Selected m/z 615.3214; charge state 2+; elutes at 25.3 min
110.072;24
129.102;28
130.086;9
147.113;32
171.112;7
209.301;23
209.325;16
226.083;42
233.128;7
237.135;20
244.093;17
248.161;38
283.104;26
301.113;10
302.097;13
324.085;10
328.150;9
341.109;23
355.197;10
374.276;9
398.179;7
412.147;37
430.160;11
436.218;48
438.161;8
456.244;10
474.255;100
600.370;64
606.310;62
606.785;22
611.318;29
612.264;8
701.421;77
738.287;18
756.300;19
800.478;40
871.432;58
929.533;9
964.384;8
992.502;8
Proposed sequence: EGNEVTPEKVK (confidence 0.98)
Mods: none
Chemical formula: C52H88N14O20
Mass error: -1.4 ppm
Share of listed intensity explained: 44%
Source protein: UPF0291 protein BSQ49_06780 (BSQ49_06780, A0A3Q8CSY5)
Protein's organism: Liquorilactobacillus hordei
Peak labels: y1 = 147.11; y3 = 374.28; y5 = 600.37; y6 = 701.42; y7 = 800.48; y8 = 929.53; b3 = 301.11; b4 = 430.16; y1-H2O = 129.10; y1-NH3 = 130.09; b3-H2O = 283.10; b4-H2O = 412.15; b6-H2O = 612.26; prec-H2O(2+) = 606.31; internal-TPE = 328.15; internal-PEK = 355.20; internal-TPEK = 456.24
Probably co-isolated: ENDPYHPETK (2+), giving b2 = 244.09; y2 = 248.16; y4 = 474.26; y5 = 611.32; b6 = 756.30; y7 = 871.43

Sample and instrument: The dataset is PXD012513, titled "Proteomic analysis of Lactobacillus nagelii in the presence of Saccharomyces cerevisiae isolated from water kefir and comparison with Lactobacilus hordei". Cultures TCA-precipitated, acetone washed, urea lysis with glass-bead disruption, DTT reduction, chloroacetamide alkylation, trypsin digestion, C18 desalting; nanoLC C18 120 min gradient on Q Exactive HF, data-dependent HCD, label-free. The sample was digested using trypsin. Tandem mass spectra were obtained on Q Exactive HF by means of HCD fragmentation.